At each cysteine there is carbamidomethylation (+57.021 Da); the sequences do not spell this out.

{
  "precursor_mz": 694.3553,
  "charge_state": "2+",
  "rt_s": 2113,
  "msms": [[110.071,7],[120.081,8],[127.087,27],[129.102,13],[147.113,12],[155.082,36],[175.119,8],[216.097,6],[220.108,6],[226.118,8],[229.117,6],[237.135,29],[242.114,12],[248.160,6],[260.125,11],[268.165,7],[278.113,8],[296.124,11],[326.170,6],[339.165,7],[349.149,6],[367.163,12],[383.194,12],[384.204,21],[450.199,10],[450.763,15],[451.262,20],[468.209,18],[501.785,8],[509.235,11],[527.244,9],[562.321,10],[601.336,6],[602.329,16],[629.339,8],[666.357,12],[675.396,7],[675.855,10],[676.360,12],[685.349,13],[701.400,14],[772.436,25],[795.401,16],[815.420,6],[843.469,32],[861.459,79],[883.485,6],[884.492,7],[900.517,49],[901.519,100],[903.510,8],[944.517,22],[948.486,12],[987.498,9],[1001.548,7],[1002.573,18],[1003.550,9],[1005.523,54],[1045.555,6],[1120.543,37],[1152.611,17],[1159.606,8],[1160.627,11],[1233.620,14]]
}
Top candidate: GPLDGSPYAQVQR - 99%
PTMs: none
Chemical formula: C60H94N18O20
Theoretical neutral mass: 1386.6892 Da
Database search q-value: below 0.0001
Source protein: Tensin-2 (Tns2, Q8CGB6)
Residues: 476-488
What each peak is: a2 127.09 | b2 155.08 | y1 175.12 | internal GSP 242.11 | b3 268.17 | internal PLD 326.17 | b4 383.19 | b6-18 509.24 | b6 527.24 | y5 601.34 | parent-18^2 685.35 | y7 861.46 | y8 948.49 | y9-18 987.50 | y9 1005.52 | y10 1120.54 | y11 1233.62

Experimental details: The sample is from Mus musculus. Experimental condition: material: primary myoblasts; genotype: floxed control (Tnf flox); time: 2 days differentiation; extract: cytoplasmic protein fraction. The peptides come from proteins digested with trypsin. MS2 spectra: HCD, acquired on Orbitrap Exploris 480.